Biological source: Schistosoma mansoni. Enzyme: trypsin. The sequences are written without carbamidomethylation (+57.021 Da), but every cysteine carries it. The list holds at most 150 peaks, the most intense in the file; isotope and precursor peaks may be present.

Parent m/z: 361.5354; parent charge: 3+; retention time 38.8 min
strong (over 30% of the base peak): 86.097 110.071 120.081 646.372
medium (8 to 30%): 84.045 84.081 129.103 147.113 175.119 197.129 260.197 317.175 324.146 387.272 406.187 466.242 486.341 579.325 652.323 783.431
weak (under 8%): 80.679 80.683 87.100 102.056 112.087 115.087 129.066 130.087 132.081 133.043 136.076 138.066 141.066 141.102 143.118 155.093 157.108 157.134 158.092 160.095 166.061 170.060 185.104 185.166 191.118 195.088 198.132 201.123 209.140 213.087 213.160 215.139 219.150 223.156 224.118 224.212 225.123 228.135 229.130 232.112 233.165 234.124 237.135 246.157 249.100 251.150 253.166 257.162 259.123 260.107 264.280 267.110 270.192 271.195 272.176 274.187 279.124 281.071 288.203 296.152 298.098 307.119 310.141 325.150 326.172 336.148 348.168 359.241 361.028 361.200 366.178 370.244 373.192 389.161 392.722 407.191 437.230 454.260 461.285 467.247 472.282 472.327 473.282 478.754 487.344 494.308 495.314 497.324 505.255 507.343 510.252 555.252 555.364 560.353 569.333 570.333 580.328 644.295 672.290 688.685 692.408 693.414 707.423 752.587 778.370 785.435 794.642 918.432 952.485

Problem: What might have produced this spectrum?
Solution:
* LWHCVIVR (confidence 99%)

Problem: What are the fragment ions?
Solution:
* 86.10 = imm L/I
* 87.10 = imm L/I isotope
* 110.07 = imm H
* 112.09 = imm R-17
* 133.04 = imm C(cam)
* 157.11 = y1-18
* 158.09 = y1-17
* 175.12 = y1
* 185.17 = int(VI-28)
* 213.16 = int(VI)
* 232.11 = int(CV-28)
* 257.16 = y2-17
* 260.11 = int(CV)
* 272.18 = a2
* 274.19 = y2
* 296.15 = int(WH-28)
* 298.10 = int(HC)
* 324.15 = int(WH)
* 325.15 = int(WH) isotope
* 370.24 = y3-17
* 373.19 = int(CVI)
* 387.27 = y3
* 437.23 = b3
* 486.34 = y4
* 487.34 = y4 isotope
* 510.25 = int(HCVI)
* 646.37 = y5
* 783.43 = y6
* 952.49 = y7-17
Another precursor seems to contribute: TWHVEHFVCAR [z=4] - y2 246.16, y3 406.19, y4 505.26, y5 652.32, y7 918.43